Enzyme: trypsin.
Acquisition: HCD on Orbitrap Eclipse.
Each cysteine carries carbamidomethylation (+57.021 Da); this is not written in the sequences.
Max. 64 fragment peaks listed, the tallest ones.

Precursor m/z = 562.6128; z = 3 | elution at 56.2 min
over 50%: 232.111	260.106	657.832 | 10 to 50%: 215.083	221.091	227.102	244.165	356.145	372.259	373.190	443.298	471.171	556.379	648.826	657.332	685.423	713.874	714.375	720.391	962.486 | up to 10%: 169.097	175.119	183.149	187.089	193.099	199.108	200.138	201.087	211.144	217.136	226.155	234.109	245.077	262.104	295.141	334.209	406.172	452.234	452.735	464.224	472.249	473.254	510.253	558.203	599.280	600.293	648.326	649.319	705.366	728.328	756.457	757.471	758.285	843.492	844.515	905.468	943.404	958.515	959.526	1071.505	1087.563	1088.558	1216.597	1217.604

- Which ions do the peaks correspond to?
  {"244.17": "y2 +PK", "372.26": "y3 +K", "443.30": "y4 +A", "556.38": "y5 +L", "685.42": "y6 +E", "756.46": "y7 +A", "843.49": "y8 +S", "958.52": "y9 +D", "1087.56": "y10 +E", "1216.60": "y11 +E", "657.33": "y12(2+) +P", "713.87": "y13(2+) +L", "260.11": "b2 +CV", "373.19": "b3 +L", "599.28": "b5 +PE", "728.33": "b6 +E", "226.16": "y2-H2O", "334.21": "y6-H2O(2+)", "600.29": "y11-NH3(2+)", "648.33": "y12-H2O(2+)", "648.83": "y12-NH3(2+)", "705.37": "y13-NH3(2+)", "452.23": "b4-H2O", "232.11": "a2", "183.15": "int. LP-CO", "199.11": "int. PE-CO", "200.14": "int. AK", "201.09": "int. AE", "211.14": "int. LP", "227.10": "int. PE", "245.08": "int. ED", "356.15": "int. PEE", "471.17": "int. PEED", "558.20": "int. PEEDS", "959.53": "y9 isotope", "1088.56": "y10 isotope"}

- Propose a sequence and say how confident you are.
  * CVLPEEDSAELAKPK	0.90

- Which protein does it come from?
  Serine-threonine kinase receptor-associated protein (Strap, A0A8C2LHH8), residues 305 to 319; the same sequence is also encoded elsewhere (other genes: 1).

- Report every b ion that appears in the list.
  b2, b3, b5 and b6.

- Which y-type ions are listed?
  y2, y3, y4, y5, y6, y7, y8, y9, y10, y11, y12 and y13.

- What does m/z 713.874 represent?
  The ion y13(2+) gives the peak at m/z 713.874; it corresponds to the last 13 residues (LPEEDSAELAKPK), charge 2+.